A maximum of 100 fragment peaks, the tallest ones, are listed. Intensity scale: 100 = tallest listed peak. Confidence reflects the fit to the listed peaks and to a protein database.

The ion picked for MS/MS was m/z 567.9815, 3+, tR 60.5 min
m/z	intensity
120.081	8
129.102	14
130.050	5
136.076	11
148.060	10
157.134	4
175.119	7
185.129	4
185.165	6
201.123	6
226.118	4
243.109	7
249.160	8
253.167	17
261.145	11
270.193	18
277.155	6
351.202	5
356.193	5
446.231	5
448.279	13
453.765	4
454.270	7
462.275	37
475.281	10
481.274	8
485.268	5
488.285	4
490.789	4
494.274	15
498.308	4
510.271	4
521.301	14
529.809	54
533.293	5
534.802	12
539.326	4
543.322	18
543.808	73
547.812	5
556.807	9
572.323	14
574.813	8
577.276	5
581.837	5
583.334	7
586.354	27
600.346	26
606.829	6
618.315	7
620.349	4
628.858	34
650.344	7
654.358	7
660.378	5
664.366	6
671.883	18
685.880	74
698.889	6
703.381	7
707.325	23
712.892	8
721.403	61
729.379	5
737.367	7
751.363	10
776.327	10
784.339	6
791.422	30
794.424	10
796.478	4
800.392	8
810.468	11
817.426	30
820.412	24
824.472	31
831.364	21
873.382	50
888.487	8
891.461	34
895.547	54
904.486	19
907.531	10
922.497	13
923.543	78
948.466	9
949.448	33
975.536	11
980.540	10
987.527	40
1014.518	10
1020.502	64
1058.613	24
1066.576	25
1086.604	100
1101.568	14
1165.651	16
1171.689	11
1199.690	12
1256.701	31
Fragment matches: y1 +E at 148.060, y2 +L at 261.145, b2 +LR at 270.193, b8 at 824.472, b9 +V at 923.543, b9++ at 462.275, b10 +Y at 1086.604, b10++ at 543.808, b11 +I at 1199.690, b11++ at 600.346, b12 +G at 1256.701, b12++ at 628.858, b13++ +N at 685.880, b14++ +A at 721.403, y1-H2O at 130.050, b2-NH3 at 253.167, b3-H2O++ at 175.119, b9-NH3++ at 453.765, b10-H2O++ at 534.802, b12-NH3++ at 620.349, b14-NH3++ at 712.892, a8 at 796.478, a9 at 895.547, a10 at 1058.613, a11 at 1171.689, int GNA at 243.109, int IGNA at 356.193, imm Y at 136.076
Proposed peptides:
1. LRPKGGSQVYIGNALE - 99%
Mods: none
Molecular formula: C75H124N22O23
Monoisotopic mass: 1700.9210 Da
Error: +1.0 ppm
Cleavages seen: 9 of 15
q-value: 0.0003
Protein's organism: Mus musculus
Precursor neutral mass: 1700.923 Da
Cleavage: one end was not made by the enzyme
Order not shown by the fragments: L1-R2, P3-Q8

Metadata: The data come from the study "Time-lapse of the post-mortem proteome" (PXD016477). The sample originates from Mus musculus. The sample: strain: CBB6F1; material: mandible (dentary); genotype: wild type; treatment: post-mortem at 21 °C; time: 24 h post-mortem. Digestion enzyme: trypsin. Mass spectrometer used: Q Exactive.